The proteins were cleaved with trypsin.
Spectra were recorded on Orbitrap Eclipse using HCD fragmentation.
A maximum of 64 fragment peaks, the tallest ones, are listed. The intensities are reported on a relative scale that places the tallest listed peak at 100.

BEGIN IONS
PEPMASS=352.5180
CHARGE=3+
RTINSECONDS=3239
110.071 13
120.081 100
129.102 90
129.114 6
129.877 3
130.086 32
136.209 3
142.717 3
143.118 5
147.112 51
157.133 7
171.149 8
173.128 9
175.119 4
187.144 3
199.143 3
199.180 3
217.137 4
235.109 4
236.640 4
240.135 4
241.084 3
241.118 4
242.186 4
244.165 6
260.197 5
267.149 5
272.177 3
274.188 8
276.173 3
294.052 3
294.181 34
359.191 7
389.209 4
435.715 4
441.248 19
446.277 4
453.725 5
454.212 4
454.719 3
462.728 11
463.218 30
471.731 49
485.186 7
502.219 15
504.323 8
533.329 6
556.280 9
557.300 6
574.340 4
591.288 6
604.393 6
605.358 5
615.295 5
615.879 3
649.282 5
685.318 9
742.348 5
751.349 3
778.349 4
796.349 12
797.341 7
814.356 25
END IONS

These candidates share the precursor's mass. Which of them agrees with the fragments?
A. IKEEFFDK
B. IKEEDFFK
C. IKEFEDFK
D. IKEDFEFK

Candidate B, IKEEDFFK. Matched b and y ion counts: 6 for A, 9 for B, 6 for C and 6 for D.

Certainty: near certain, 99%
Peak assignments:
120.08	immonium F
129.10	y1-H2O
130.09	y1-NH3
147.11	y1
242.19	b2
294.18	y2
441.25	y3
462.73	y7-H2O++
463.22	y7-NH3++
471.73	y7++
556.28	y4
615.30	b5
685.32	y5
796.35	y6-H2O
797.34	y6-NH3
814.36	y6